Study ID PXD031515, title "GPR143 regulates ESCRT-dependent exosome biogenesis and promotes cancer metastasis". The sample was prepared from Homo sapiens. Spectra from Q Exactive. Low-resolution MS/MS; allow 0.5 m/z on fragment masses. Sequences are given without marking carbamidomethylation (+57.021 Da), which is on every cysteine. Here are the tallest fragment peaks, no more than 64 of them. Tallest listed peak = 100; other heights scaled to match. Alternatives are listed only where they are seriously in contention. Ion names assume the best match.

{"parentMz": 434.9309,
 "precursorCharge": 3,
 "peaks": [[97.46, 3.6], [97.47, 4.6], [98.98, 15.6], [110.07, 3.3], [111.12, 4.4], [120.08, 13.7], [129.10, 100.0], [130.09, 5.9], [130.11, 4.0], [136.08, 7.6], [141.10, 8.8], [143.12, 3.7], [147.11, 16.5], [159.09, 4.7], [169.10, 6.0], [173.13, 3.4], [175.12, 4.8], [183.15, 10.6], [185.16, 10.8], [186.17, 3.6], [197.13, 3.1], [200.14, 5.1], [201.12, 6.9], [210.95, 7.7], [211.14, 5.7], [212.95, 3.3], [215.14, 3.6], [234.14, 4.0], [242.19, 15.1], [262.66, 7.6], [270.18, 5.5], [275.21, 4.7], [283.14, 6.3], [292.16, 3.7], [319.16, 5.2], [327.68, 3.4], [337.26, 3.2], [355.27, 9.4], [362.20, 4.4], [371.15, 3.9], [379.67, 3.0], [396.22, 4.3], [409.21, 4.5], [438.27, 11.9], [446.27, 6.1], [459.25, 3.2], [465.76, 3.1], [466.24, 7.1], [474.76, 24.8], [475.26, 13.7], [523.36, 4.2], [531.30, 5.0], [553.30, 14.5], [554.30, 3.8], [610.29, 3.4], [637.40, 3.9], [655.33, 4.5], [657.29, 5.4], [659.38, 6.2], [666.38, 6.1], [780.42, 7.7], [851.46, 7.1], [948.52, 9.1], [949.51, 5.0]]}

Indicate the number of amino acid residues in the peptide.
11 residues.

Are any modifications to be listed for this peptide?
Modified: yes (acetylation on the N-terminus).

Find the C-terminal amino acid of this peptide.
K (lysine).

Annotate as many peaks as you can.
y1 +K = 147.11; y2 +Q = 275.21; y8 = 948.52; y8^2 = 474.76; b3 +(+42.01)-LKA = 355.27; b6 +AKT = 655.33; y1-H2O = 129.10; b3-H2O = 337.26; b4-NH3 = 409.21; imm(Y) = 136.08; y8 13C = 949.51

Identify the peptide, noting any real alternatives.
(+42.01)-LKAAKTIYPQK
Confidence: very high, 99%
Other contenders: none close

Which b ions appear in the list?
b3 and b6.

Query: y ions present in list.
y1, y2 and y8.